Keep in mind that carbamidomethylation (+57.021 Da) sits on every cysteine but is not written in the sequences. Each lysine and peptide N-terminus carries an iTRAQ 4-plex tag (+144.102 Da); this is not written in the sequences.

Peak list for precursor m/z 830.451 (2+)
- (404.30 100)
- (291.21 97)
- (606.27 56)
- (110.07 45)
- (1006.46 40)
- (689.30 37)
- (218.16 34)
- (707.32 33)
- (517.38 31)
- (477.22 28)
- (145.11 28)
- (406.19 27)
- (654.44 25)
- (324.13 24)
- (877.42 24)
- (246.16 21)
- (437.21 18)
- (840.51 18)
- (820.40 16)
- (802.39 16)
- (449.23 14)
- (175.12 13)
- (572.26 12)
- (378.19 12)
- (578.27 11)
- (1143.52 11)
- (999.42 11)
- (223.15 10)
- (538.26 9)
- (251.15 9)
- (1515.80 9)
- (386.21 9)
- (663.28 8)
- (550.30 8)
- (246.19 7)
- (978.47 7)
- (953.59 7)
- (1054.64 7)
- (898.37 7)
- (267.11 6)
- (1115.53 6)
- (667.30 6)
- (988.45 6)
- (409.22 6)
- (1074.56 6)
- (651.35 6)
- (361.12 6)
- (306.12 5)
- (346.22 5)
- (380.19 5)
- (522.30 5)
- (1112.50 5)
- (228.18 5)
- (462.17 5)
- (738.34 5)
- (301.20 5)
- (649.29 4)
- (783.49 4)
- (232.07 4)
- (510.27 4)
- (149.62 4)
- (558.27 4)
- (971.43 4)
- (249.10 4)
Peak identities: 291.21 = y(1) +K | 404.30 = y(2) +I | 517.38 = y(3) +I | 654.44 = y(4) +H | 783.49 = y(5) +E | 840.51 = y(6) +G | 953.59 = y(7) +L | 1054.64 = y(8) +T | 246.16 = b(1) +T | 406.19 = b(2) +C | 477.22 = b(3) +A | 606.27 = b(4) +E | 707.32 = b(5) +T | 820.40 = b(6) +L | 877.42 = b(7) +G | 1006.46 = b(8) +E | 1143.52 = b(9) +H | 572.26 = b(9)++ | 689.30 = b(5)-H2O | 802.39 = b(6)-H2O | 988.45 = b(8)-H2O | 218.16 = a(1) | 378.19 = a(2) | 449.23 = a(3) | 578.27 = a(4) | 978.47 = a(8) | 1115.53 = a(9) | 223.15 = int. HI-CO | 232.07 = int. CA | 249.10 = int. EH-H2O | 251.15 = int. HI | 267.11 = int. EH | 306.12 = int. GEH-H2O | 324.13 = int. GEH | 361.12 = int. CAE | 380.19 = int. EHI | 437.21 = int. LGEH | 462.17 = int. CAET | 110.07 = H immonium | 145.11 = tag ion
Proposed peptides:
* TCAETLGEHIIK (prob. 99%)
Formula: C66[13C]6H122N18[15N]2O22S
Explained intensity: 85%
Bond coverage: 11 of 11
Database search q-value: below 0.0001
From protein: A-kinase anchor protein 3 (Akap3, O88987)
Protein's organism: Mus musculus
Residues whose order the peaks leave open: none

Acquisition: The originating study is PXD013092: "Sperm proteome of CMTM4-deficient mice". Sample organism: Mus musculus. Recorded for this sample: material: sperm; itraq mix: Cmtm4 knockout and wild type. The enzyme used for digestion was trypsin. Measured on Q Exactive.